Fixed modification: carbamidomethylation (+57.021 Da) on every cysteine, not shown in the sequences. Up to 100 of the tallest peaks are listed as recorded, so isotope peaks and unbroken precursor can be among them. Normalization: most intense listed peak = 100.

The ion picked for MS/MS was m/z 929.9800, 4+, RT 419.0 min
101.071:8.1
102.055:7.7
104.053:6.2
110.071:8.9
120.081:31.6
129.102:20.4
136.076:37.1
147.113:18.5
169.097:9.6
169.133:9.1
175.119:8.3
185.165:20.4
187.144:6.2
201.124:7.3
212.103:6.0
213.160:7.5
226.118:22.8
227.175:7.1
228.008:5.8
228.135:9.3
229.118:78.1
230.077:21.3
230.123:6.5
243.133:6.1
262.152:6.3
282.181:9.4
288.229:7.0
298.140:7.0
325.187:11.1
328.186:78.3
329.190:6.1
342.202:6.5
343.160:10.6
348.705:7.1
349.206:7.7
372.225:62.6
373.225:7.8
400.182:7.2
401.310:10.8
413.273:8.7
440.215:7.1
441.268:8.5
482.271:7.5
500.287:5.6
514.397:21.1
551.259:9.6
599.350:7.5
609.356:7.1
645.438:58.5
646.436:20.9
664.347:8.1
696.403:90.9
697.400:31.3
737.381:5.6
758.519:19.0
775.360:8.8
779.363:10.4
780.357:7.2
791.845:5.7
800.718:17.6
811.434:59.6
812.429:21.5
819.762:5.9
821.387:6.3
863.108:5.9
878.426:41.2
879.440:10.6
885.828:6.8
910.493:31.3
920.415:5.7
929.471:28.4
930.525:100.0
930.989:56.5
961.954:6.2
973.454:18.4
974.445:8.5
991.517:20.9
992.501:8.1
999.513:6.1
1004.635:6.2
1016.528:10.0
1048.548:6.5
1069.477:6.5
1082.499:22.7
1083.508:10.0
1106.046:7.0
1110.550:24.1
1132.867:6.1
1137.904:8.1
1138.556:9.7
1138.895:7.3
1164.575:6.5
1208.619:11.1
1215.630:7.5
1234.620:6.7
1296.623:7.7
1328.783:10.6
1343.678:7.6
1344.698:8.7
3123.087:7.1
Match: VEVLPALTDNYMYLVIDDETKEAAIVDPVQPQK (prob. 0.90)
Monoisotopic mass: 3715.8906 Da; Explained intensity: 40%; Source protein: Hydroxyacylglutathione hydrolase, mitochondrial (HAGH, Q16775); Position in protein: 51-83; Measured neutral mass: 3715.891 Da; Order not shown by the fragments: V1-E2, P5-A6, L7-Y11, M12-I25, P31-Q32
Identified fragments: 101.071 (immonium Q) | 102.055 (immonium E) | 104.053 (immonium M) | 129.102 (y1-H2O) | 136.076 (immonium Y) | 147.113 (y1) | 201.124 (a2) | 229.118 (b2) | 230.123 (b2 isotope) | 282.181 (internal LPA) | 325.187 (internal PVQ) | 328.186 (b3) | 329.190 (b3 isotope) | 342.202 (internal EVL) | 348.705 (y6++) | 372.225 (y3) | 373.225 (y3 isotope) | 413.273 (a4) | 440.215 (internal DPVQ) | 441.268 (b4) | 482.271 (y4-H2O) | 500.287 (y4) | 599.350 (y5) | 609.356 (b6) | 696.403 (y6) | 697.400 (y6 isotope) | 811.434 (y7) | 910.493 (y8) | 1215.630 (b11)

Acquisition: Sample organism: Homo sapiens. Conditions of this sample: material: ejaculated spermatozoa. enzyme=trypsin. Fragmented by HCD.